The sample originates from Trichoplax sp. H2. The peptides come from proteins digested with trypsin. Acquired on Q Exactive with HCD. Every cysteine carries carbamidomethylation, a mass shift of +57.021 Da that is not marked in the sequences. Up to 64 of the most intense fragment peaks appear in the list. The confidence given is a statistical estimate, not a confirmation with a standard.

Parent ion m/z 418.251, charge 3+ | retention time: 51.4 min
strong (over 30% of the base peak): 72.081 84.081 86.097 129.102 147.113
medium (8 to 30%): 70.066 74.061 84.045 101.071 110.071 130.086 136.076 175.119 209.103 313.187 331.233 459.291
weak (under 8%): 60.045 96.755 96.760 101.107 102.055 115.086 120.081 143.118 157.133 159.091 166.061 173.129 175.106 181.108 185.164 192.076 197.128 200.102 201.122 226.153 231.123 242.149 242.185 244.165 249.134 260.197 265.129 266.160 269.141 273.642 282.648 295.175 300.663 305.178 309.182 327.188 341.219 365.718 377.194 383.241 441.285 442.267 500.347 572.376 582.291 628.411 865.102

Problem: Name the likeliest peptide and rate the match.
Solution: KHQSTVIQALK
Confidence: 99%

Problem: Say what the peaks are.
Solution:
imm. S 60.045
imm. V 72.081
y1(2+) 74.061
imm. Q-17 84.045
imm. K-17 84.081
imm. L/I 86.097
imm. Q 101.071
a1 101.107
imm. H 110.071
y1-18 129.102
y1-17 130.086
y1 147.113
int(TV-28) 173.129
int(QA) 200.102
int(TV) 201.122
int(IQ) 242.149
y2-18 242.185
b2-17 249.134
y2 260.197
b2 266.160
b5-18(2+) 282.648
int(IQA) 313.187
y3 331.233
int(VIQ) 341.219
b3-17 377.194
y4-18 441.285
y4-17 442.267
y4 459.291
y5 572.376